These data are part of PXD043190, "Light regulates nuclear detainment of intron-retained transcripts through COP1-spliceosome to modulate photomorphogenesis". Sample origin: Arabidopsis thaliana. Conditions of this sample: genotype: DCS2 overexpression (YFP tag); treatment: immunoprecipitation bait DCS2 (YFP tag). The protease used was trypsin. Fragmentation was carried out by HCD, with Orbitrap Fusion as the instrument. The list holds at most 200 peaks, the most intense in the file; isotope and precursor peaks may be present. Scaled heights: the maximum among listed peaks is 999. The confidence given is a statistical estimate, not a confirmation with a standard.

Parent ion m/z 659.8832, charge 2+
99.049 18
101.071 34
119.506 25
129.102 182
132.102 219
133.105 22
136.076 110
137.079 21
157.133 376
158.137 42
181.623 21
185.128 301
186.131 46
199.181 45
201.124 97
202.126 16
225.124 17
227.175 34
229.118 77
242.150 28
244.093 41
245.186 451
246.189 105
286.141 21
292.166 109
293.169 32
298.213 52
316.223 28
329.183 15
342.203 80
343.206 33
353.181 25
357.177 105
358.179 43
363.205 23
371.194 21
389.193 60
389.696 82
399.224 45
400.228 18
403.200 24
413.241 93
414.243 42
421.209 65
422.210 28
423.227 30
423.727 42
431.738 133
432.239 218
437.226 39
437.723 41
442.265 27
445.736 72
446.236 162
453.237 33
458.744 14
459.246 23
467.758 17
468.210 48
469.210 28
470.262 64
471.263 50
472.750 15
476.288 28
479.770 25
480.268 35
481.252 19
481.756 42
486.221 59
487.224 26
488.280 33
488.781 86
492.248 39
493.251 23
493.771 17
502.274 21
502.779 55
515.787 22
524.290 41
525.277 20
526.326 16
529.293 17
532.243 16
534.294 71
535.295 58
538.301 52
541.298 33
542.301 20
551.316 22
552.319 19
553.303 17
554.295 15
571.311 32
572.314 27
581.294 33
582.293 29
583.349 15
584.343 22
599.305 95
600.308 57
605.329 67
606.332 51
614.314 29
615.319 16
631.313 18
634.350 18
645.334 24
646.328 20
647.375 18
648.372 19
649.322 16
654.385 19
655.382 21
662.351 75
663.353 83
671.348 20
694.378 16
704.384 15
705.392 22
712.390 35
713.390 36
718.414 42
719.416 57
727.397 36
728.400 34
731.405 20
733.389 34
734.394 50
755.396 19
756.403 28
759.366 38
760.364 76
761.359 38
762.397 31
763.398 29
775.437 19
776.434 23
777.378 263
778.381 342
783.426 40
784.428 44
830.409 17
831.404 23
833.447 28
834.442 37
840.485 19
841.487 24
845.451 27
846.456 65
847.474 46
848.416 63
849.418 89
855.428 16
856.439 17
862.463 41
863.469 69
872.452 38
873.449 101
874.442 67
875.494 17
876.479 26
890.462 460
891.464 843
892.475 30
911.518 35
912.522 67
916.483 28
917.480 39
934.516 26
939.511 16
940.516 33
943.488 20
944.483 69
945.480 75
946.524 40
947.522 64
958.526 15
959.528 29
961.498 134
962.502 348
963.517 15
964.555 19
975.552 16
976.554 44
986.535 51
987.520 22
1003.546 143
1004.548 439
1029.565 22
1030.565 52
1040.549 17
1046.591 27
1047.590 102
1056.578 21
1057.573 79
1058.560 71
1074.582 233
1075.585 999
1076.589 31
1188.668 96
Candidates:
  YKELQDIIAIL (99%)
PTMs: none; Precursor mass error: -1.9 ppm; Share of listed intensity explained: 27%; Cleavages seen: 9 of 10; From protein: ATP synthase subunit beta, chloroplastic (atpB, P19366); Location: 398-408; Order not shown by the fragments: Y1-K2
Peak identities: 132.102 y1 +L, 245.186 y2 +I, 316.223 y3 +A, 292.166 b2 +YK, 421.209 b3 +E, 534.294 b4 +L, 662.351 b5 +Q, 777.378 b6 +D, 389.193 b6(2+), 890.462 b7 +I, 445.736 b7(2+), 1003.546 b8 +I, 502.274 b8(2+), 1074.582 b9 +A, 227.175 y2-18, 298.213 y3-18, 403.200 b3-18, 759.366 b6-18, 872.452 b7-18, 437.226 b7-17(2+), 1056.578 b9-18, 862.463 a7, 975.552 a8, 1046.591 a9, 342.203 internal-DII, 353.181 internal-ELQ-18, 357.177 internal-LQD, 371.194 internal-ELQ, 413.241 internal-DIIA, 470.262 internal-LQDI, 486.221 internal-ELQD, 101.071 imm(Q), 136.076 imm(Y), 133.105 y1 13C, 137.079 imm(Y) 13C, 246.189 y2 13C, 293.169 b2 13C, 343.206 internal-DII 13C, 358.179 internal-LQD 13C, 414.243 internal-DIIA 13C, 422.210 b3 13C, 437.723 b7-17(2+) 13C, 487.224 internal-ELQD 13C